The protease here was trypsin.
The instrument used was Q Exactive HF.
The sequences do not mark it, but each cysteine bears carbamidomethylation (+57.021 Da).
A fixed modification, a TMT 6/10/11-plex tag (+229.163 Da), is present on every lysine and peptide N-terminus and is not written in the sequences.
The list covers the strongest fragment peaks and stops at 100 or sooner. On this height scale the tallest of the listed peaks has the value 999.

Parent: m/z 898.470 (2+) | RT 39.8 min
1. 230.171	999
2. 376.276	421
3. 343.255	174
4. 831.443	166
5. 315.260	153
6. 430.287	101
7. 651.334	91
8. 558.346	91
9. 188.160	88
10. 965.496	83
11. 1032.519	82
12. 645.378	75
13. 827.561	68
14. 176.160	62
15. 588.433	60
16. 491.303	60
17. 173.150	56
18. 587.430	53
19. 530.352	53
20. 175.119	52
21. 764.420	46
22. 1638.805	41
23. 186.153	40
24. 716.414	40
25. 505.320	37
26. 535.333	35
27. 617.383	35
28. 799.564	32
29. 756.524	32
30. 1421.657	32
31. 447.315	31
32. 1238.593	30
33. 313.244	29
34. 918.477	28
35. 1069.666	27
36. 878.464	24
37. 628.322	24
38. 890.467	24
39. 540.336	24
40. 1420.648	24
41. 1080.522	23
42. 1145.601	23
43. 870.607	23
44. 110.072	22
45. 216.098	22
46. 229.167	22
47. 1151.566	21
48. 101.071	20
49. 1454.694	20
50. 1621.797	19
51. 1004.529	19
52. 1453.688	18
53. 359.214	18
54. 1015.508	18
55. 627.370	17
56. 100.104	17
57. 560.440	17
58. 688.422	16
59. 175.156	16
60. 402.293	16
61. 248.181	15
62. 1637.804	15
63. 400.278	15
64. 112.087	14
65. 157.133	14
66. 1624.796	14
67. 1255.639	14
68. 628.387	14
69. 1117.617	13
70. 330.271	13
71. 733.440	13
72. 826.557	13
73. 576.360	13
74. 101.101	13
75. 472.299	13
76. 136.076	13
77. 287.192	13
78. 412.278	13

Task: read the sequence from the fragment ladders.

In neutral form, the 2+ precursor at m/z 898.470 has a mass of 1794.925 Da.

Here is the y series, read from the C-terminus and starting from water plus a proton (19.018):
y1 376.276: +357.258 = K(+229.16)
y2 491.303: +115.027 = D
y3 651.334: +160.031 = C(+57.02)
y4 764.420: +113.086 = L/I
y5 878.464: +114.044 = N
y6 965.496: +87.032 = S
y7 1080.522: +115.026 = D
y8 1151.566: +71.044 = A
y9 1238.593: +87.027 = S
y11 1453.688: +215.095 = a gap (could be N + T, or Q + S, in either order)
The last y ion falls 342.24 short of MH+, which corresponds to L/I with the terminal +229.16

b series, read from the N-terminus, beginning at a proton (1.007):
b1 343.255: +342.248 = L/I with the terminal +229.16
b2 430.287: +87.032 = S
b3 558.346: +128.059 = Q
b4 645.378: +87.032 = S
b5 716.414: +71.036 = A
b6 831.443: +115.029 = D
b7 918.477: +87.034 = S
b8 1032.519: +114.042 = N
b9 1145.601: +113.082 = L/I
b11 1420.648: +275.047 = a gap (could be C(+57.02) + D, in either order)
Interval from the last b ion to the full peptide (MH+ less H2O): 357.27 = K(+229.16)

The matching peptide is LSQSADSNLCDK; 1794.919 Da is its calculated mass. The ladders do not distinguish L from I.

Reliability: very strong, 99%
Matched peaks: Imm-Q = 101.071; internal SQ = 216.098; intact tag = 230.171; a1 = 315.260; b1 = 343.255; y1 = 376.276; a2 = 402.293; b2-H2O = 412.278; b2 = 430.287; y2 = 491.303; a3 = 530.352; b3-H2O = 540.336; b3 = 558.346; a4 = 617.383; b4-H2O = 627.370; b4 = 645.378; y3 = 651.334; a5 = 688.422; b5 = 716.414; y4 = 764.420; b6 = 831.443; y5 = 878.464; b7 = 918.477; y6 = 965.496; a8 = 1004.529; b8 = 1032.519; y7 = 1080.522; b9 = 1145.601; y8 = 1151.566; y9 = 1238.593; b11 = 1420.648; b11 13C = 1421.657; y11 = 1453.688; y11 13C = 1454.694